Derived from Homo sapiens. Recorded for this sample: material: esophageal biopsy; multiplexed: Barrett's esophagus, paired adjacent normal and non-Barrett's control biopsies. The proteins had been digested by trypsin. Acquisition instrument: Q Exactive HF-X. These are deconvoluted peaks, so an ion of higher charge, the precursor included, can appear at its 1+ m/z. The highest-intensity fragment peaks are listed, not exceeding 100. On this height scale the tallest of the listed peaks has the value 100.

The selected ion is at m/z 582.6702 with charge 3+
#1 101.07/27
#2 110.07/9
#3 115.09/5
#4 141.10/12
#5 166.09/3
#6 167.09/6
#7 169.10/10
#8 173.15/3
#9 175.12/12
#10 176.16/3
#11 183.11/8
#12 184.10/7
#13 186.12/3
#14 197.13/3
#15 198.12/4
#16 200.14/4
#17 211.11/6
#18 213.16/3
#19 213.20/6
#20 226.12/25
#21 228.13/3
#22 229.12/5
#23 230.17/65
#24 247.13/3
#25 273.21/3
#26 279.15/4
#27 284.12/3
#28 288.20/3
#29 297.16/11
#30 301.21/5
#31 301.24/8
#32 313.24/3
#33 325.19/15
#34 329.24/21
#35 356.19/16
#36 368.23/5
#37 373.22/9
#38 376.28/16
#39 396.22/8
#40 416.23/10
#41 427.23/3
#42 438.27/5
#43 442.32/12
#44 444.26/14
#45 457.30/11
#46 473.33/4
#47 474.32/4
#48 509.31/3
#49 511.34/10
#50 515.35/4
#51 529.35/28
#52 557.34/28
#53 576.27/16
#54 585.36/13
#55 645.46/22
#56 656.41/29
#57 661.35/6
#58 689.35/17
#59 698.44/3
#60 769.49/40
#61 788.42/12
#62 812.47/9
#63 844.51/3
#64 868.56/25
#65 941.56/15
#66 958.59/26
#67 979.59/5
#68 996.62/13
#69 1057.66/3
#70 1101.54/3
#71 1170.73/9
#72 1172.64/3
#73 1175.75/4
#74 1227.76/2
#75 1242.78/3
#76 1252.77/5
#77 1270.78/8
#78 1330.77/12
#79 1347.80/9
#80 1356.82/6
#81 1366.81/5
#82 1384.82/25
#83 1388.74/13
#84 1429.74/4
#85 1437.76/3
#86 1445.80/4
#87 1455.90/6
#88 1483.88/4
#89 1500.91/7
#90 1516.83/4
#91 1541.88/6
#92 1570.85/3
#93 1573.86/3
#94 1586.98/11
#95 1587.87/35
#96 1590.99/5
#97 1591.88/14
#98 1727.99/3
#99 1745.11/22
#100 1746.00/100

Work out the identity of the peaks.
y1 (376.28); y3 (645.46); y6 (958.59); y7 (1057.66); y8 (1170.73); y9 (1330.77); y10 (1445.80); b1 (301.21); b2 (416.23); b3 (576.27); b4 (689.35); b5 (788.42); b8 (1101.54); y2-NH3 (515.35); y5-NH3 (844.51); y6-NH3 (941.56); a1 (273.21); a4 (661.35); precursor (1746.00); intact tag (230.17)

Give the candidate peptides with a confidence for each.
{"[+229.1629]-ADC[+57.0215]LVPSEIRK[+229.1629]": 0.99}

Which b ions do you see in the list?
b1, b2, b3, b4, b5 and b8.